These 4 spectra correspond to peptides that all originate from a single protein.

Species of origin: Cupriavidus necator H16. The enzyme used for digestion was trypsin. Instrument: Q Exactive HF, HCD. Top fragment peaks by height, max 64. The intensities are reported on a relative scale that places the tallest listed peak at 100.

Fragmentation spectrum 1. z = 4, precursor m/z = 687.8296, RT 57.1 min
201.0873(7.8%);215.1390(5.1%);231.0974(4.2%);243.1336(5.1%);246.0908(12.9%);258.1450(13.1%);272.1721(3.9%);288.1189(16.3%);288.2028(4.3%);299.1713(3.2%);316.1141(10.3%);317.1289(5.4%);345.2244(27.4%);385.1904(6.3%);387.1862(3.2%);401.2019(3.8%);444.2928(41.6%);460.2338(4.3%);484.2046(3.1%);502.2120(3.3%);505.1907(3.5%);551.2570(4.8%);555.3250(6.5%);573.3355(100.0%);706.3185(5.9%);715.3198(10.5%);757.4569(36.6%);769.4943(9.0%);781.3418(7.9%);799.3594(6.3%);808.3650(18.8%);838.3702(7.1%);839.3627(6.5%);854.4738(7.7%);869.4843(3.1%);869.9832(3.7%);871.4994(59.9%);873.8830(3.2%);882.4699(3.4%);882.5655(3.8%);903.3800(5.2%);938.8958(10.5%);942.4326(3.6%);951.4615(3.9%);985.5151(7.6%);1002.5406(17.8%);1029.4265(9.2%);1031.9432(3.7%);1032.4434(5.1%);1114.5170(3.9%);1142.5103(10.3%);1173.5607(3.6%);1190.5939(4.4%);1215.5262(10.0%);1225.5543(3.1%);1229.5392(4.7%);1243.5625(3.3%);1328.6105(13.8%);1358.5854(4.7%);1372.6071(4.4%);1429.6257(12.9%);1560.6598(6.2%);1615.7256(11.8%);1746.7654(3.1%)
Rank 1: SVAEDYLGGHGEITEGMMNAIEVGIR
Match confidence: 99%
Identified fragments:
201.0873(7.8%) <internal AE>;215.1390(5.1%) <internal IT>;231.0974(4.2%) <internal TE>;243.1336(5.1%) <internal EI>;246.0908(12.9%) <internal MN>;258.1450(13.1%) <b3>;272.1721(3.9%) <unknown>;288.1189(16.3%) <internal TEG>;288.2028(4.3%) <y2>;299.1713(3.2%) <internal NAI>;316.1141(10.3%) <internal AED>;317.1289(5.4%) <internal MNA>;345.2244(27.4%) <y3>;385.1904(6.3%) <unknown>;387.1862(3.2%) <b4>;401.2019(3.8%) <internal GEIT>;444.2928(41.6%) <y4>;460.2338(4.3%) <unknown>;484.2046(3.1%) <b5-H2O>;502.2120(3.3%) <b5>;505.1907(3.5%) <unknown>;551.2570(4.8%) <unknown>;555.3250(6.5%) <y5-H2O>;573.3355(100.0%) <y5>;706.3185(5.9%) <unknown>;715.3198(10.5%) <unknown>;757.4569(36.6%) <y7>;769.4943(9.0%) <unknown>;781.3418(7.9%) <unknown>;799.3594(6.3%) <b16-H2O++>;808.3650(18.8%) <b16++>;838.3702(7.1%) <unknown>;839.3627(6.5%) <unknown>;854.4738(7.7%) <y8-NH3>;869.4843(3.1%) <unknown>;869.9832(3.7%) <unknown>;871.4994(59.9%) <y8>;873.8830(3.2%) <b17++>;882.4699(3.4%) <unknown>;882.5655(3.8%) <unknown>;903.3800(5.2%) <unknown>;938.8958(10.5%) <unknown>;942.4326(3.6%) <unknown>;951.4615(3.9%) <unknown>;985.5151(7.6%) <y9-NH3>;1002.5406(17.8%) <y9>;1029.4265(9.2%) <unknown>;1031.9432(3.7%) <b20++>;1032.4434(5.1%) <b20++ isotope>;1114.5170(3.9%) <unknown>;1142.5103(10.3%) <unknown>;1173.5607(3.6%) <unknown>;1190.5939(4.4%) <y11>;1215.5262(10.0%) <b12>;1225.5543(3.1%) <unknown>;1229.5392(4.7%) <unknown>;1243.5625(3.3%) <unknown>;1328.6105(13.8%) <b13>;1358.5854(4.7%) <unknown>;1372.6071(4.4%) <unknown>;1429.6257(12.9%) <unknown>;1560.6598(6.2%) <unknown>;1615.7256(11.8%) <b16>;1746.7654(3.1%) <b17>

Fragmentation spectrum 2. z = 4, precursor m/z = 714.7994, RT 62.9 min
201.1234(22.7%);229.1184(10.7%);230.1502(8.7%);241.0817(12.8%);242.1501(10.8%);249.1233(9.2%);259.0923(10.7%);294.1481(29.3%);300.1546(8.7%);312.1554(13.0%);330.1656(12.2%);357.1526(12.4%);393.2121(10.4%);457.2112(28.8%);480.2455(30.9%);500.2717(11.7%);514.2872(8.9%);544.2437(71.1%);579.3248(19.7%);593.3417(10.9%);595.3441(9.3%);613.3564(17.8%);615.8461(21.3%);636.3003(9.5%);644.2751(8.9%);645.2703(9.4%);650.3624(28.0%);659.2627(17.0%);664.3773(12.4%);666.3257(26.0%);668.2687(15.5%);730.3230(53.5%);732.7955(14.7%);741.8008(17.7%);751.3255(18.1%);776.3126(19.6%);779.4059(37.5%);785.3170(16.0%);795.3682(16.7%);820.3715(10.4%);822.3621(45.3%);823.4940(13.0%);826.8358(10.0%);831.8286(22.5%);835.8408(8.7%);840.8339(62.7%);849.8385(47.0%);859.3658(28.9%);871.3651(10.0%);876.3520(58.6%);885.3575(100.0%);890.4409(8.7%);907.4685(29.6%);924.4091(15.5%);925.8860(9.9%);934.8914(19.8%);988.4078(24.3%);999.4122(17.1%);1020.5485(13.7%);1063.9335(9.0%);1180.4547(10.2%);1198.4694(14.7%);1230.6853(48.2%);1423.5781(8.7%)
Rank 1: EFDYHDYLDHFSEAVEEWSYM[+15.9949]K
Match confidence: 99%
Identified fragments:
201.1234(22.7%) <internal LD-CO>;229.1184(10.7%) <internal LD>;230.1502(8.7%) <y2-CH4SO>;241.0817(12.8%) <internal EE-H2O>;242.1501(10.8%) <unknown>;249.1233(9.2%) <a2>;259.0923(10.7%) <internal EE>;294.1481(29.3%) <y2>;300.1546(8.7%) <internal EAV>;312.1554(13.0%) <unknown>;330.1656(12.2%) <unknown>;357.1526(12.4%) <y5-NH3++>;393.2121(10.4%) <y3-CH4SO>;457.2112(28.8%) <y3>;480.2455(30.9%) <y4-CH4SO>;500.2717(11.7%) <unknown>;514.2872(8.9%) <unknown>;544.2437(71.1%) <y4>;579.3248(19.7%) <unknown>;593.3417(10.9%) <unknown>;595.3441(9.3%) <unknown>;613.3564(17.8%) <unknown>;615.8461(21.3%) <unknown>;636.3003(9.5%) <unknown>;644.2751(8.9%) <y10++>;645.2703(9.4%) <unknown>;650.3624(28.0%) <unknown>;659.2627(17.0%) <b10-H2O++>;664.3773(12.4%) <unknown>;666.3257(26.0%) <y5-CH4SO>;668.2687(15.5%) <b10++>;730.3230(53.5%) <y5>;732.7955(14.7%) <b11-H2O++>;741.8008(17.7%) <b11++>;751.3255(18.1%) <unknown>;776.3126(19.6%) <b12-H2O++>;779.4059(37.5%) <unknown>;785.3170(16.0%) <b12++>;795.3682(16.7%) <y6-CH4SO>;820.3715(10.4%) <unknown>;822.3621(45.3%) <unknown>;823.4940(13.0%) <unknown>;826.8358(10.0%) <unknown>;831.8286(22.5%) <unknown>;835.8408(8.7%) <unknown>;840.8339(62.7%) <b13-H2O++>;849.8385(47.0%) <b13++>;859.3658(28.9%) <y6>;871.3651(10.0%) <unknown>;876.3520(58.6%) <b14-H2O++>;885.3575(100.0%) <b14++>;890.4409(8.7%) <unknown>;907.4685(29.6%) <unknown>;924.4091(15.5%) <y7-CH4SO>;925.8860(9.9%) <b15-H2O++>;934.8914(19.8%) <b15++>;988.4078(24.3%) <y7>;999.4122(17.1%) <b16++>;1020.5485(13.7%) <unknown>;1063.9335(9.0%) <b17++>;1180.4547(10.2%) <b9-H2O>;1198.4694(14.7%) <b9>;1230.6853(48.2%) <unknown>;1423.5781(8.7%) <unknown>

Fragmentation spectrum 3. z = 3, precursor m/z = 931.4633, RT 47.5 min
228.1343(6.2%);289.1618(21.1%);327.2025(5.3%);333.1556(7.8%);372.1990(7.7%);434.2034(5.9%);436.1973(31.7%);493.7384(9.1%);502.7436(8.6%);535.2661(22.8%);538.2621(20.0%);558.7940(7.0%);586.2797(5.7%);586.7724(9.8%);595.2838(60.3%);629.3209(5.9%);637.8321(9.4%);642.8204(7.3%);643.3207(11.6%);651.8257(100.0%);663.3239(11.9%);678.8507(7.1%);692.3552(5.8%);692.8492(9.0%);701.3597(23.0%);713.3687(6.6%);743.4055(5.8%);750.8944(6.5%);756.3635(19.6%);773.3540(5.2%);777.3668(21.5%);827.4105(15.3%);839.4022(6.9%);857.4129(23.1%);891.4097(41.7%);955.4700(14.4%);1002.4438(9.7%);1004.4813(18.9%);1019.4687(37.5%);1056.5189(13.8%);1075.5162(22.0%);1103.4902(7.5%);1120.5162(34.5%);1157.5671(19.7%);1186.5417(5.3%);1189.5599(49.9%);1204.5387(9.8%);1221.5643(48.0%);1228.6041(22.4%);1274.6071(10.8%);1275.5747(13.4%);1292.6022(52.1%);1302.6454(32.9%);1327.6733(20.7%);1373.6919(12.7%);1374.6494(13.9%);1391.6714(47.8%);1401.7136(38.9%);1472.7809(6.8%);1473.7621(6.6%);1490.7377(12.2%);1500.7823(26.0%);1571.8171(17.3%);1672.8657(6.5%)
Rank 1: ADERGNITFANLVVATTQNNQVM[+15.9949]NR
Match confidence: 99%
Identified fragments:
228.1343(6.2%) <internal NI>;289.1618(21.1%) <y2>;327.2025(5.3%) <internal NLV>;333.1556(7.8%) <internal FAN>;372.1990(7.7%) <y3-CH4SO>;434.2034(5.9%) <internal TFAN>;436.1973(31.7%) <y3>;493.7384(9.1%) <b9-H2O++>;502.7436(8.6%) <b9++>;535.2661(22.8%) <y4>;538.2621(20.0%) <b10++>;558.7940(7.0%) <unknown>;586.2797(5.7%) <b11-H2O++>;586.7724(9.8%) <b11-NH3++>;595.2838(60.3%) <b11++>;629.3209(5.9%) <unknown>;637.8321(9.4%) <unknown>;642.8204(7.3%) <b12-H2O++>;643.3207(11.6%) <unknown>;651.8257(100.0%) <b12++>;663.3239(11.9%) <y5>;678.8507(7.1%) <unknown>;692.3552(5.8%) <b13-H2O++>;692.8492(9.0%) <b13-NH3++>;701.3597(23.0%) <b13++>;713.3687(6.6%) <y6-CH4SO>;743.4055(5.8%) <unknown>;750.8944(6.5%) <b14++>;756.3635(19.6%) <b7>;773.3540(5.2%) <unknown>;777.3668(21.5%) <y6>;827.4105(15.3%) <y7-CH4SO>;839.4022(6.9%) <b8-H2O>;857.4129(23.1%) <b8>;891.4097(41.7%) <y7>;955.4700(14.4%) <y8-CH4SO>;1002.4438(9.7%) <y8-NH3>;1004.4813(18.9%) <b9>;1019.4687(37.5%) <y8>;1056.5189(13.8%) <b20-H2O++>;1075.5162(22.0%) <b10>;1103.4902(7.5%) <y9-NH3>;1120.5162(34.5%) <y9>;1157.5671(19.7%) <y10-CH4SO>;1186.5417(5.3%) <unknown>;1189.5599(49.9%) <b11>;1204.5387(9.8%) <y10-NH3>;1221.5643(48.0%) <y10>;1228.6041(22.4%) <y11-CH4SO>;1274.6071(10.8%) <unknown>;1275.5747(13.4%) <y11-NH3>;1292.6022(52.1%) <y11>;1302.6454(32.9%) <b12>;1327.6733(20.7%) <y12-CH4SO>;1373.6919(12.7%) <unknown>;1374.6494(13.9%) <y12-NH3>;1391.6714(47.8%) <y12>;1401.7136(38.9%) <b13>;1472.7809(6.8%) <a14>;1473.7621(6.6%) <unknown>;1490.7377(12.2%) <y13>;1500.7823(26.0%) <b14>;1571.8171(17.3%) <b15>;1672.8657(6.5%) <b16>

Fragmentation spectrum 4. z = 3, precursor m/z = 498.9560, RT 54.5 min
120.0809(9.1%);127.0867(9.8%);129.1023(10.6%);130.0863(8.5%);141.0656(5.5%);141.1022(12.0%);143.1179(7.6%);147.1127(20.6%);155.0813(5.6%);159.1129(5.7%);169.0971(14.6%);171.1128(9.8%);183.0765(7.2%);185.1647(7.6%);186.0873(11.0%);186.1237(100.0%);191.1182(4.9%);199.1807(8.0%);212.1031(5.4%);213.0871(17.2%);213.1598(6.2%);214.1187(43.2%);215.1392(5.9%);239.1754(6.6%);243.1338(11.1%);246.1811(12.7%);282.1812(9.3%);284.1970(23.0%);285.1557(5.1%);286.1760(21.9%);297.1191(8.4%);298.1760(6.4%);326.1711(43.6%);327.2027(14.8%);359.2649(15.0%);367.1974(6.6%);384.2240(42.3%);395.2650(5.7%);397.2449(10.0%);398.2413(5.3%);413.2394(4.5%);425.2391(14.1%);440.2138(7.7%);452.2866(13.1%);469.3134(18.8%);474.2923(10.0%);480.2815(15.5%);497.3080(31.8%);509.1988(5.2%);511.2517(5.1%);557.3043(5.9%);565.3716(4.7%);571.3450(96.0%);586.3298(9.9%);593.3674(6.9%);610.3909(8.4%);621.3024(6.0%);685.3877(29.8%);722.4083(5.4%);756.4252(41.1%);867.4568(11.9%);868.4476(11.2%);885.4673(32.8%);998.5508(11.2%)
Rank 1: NVLGLIEANPDLVK
Match confidence: 99%
Identified fragments:
120.0809(9.1%) <unknown>;127.0867(9.8%) <unknown>;129.1023(10.6%) <y1-H2O>;130.0863(8.5%) <y1-NH3>;141.0656(5.5%) <unknown>;141.1022(12.0%) <unknown>;143.1179(7.6%) <internal LG-CO>;147.1127(20.6%) <y1>;155.0813(5.6%) <unknown>;159.1129(5.7%) <unknown>;169.0971(14.6%) <unknown>;171.1128(9.8%) <internal LG>;183.0765(7.2%) <unknown>;185.1647(7.6%) <internal VL-CO>;186.0873(11.0%) <internal AN>;186.1237(100.0%) <a2>;191.1182(4.9%) <unknown>;199.1807(8.0%) <unknown>;212.1031(5.4%) <internal NP>;213.0871(17.2%) <internal PD>;213.1598(6.2%) <internal VL>;214.1187(43.2%) <b2>;215.1392(5.9%) <internal IE-CO>;239.1754(6.6%) <unknown>;243.1338(11.1%) <internal IE>;246.1811(12.7%) <y2>;282.1812(9.3%) <unknown>;284.1970(23.0%) <internal LGL>;285.1557(5.1%) <unknown>;286.1760(21.9%) <y5++>;297.1191(8.4%) <unknown>;298.1760(6.4%) <unknown>;326.1711(43.6%) <internal PDL>;327.2027(14.8%) <b3>;359.2649(15.0%) <y3>;367.1974(6.6%) <b4-NH3>;384.2240(42.3%) <b4>;395.2650(5.7%) <unknown>;397.2449(10.0%) <unknown>;398.2413(5.3%) <unknown>;413.2394(4.5%) <internal GLIE>;425.2391(14.1%) <internal PDLV>;440.2138(7.7%) <internal NPDL>;452.2866(13.1%) <unknown>;469.3134(18.8%) <a5>;474.2923(10.0%) <y4>;480.2815(15.5%) <b5-NH3>;497.3080(31.8%) <b5>;509.1988(5.2%) <unknown>;511.2517(5.1%) <unknown>;557.3043(5.9%) <unknown>;565.3716(4.7%) <unknown>;571.3450(96.0%) <y5>;586.3298(9.9%) <unknown>;593.3674(6.9%) <b6-NH3>;610.3909(8.4%) <b6>;621.3024(6.0%) <unknown>;685.3877(29.8%) <y6>;722.4083(5.4%) <b7-NH3>;756.4252(41.1%) <y7>;867.4568(11.9%) <y8-H2O>;868.4476(11.2%) <y8-NH3>;885.4673(32.8%) <y8>;998.5508(11.2%) <y9>

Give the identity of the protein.
NAD-reducing hydrogenase HoxS subunit beta (hoxH, P22320).

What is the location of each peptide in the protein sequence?
NVLGLIEANPDLVK (135-148), EFDYHDYLDHFSEAVEEWSYMK (265-286), ADERGNITFANLVVATTQNNQVMNR (400-424), SVAEDYLGGHGEITEGMMNAIEVGIR (428-453).

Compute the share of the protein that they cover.
In residues: 87 of 488, or 18%.